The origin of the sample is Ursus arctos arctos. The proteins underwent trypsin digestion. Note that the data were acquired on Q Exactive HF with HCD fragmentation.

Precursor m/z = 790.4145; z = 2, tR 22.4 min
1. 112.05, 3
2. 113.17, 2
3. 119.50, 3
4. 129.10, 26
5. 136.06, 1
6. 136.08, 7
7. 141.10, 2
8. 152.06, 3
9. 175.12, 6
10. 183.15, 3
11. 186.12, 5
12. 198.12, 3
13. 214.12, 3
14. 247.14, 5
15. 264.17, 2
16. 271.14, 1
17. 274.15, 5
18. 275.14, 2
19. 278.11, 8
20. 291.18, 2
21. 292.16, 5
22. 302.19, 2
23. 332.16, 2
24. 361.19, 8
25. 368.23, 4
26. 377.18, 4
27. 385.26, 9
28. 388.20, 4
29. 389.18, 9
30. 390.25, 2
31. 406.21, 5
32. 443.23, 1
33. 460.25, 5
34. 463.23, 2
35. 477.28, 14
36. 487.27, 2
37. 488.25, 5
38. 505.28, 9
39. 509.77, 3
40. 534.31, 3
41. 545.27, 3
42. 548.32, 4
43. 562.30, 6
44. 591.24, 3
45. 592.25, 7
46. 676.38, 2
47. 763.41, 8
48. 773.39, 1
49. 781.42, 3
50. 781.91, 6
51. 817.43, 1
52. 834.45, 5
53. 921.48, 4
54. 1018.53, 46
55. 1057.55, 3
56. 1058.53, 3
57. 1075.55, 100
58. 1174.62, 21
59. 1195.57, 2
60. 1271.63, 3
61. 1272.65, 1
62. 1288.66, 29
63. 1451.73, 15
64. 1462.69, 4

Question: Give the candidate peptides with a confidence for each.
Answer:
* KYNVGPSASQYPLR: firm

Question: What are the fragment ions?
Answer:
136.08,immonium Y
175.12,y1
186.12,int. NV-CO
214.12,int. NV
264.17,a2
271.14,int. NVG
274.15,b2-H2O
275.14,b2-NH3
278.11,int. YN
292.16,b2
368.23,y3-NH3
377.18,int. YNV
385.26,y3
388.20,b3-H2O
389.18,b3-NH3
406.21,b3
477.28,a4
488.25,b4-NH3
505.28,b4
509.77,y9++
534.31,a5
545.27,b5-NH3
548.32,y4
562.30,b5
676.38,y5
763.41,y6
781.42,prec-H2O++
781.91,prec-NH3++
817.43,b8
834.45,y7
921.48,y8
1018.53,y9
1057.55,y10-H2O
1058.53,y10-NH3
1075.55,y10
1174.62,y11
1195.57,b11
1271.63,y12-NH3
1288.66,y12
1451.73,y13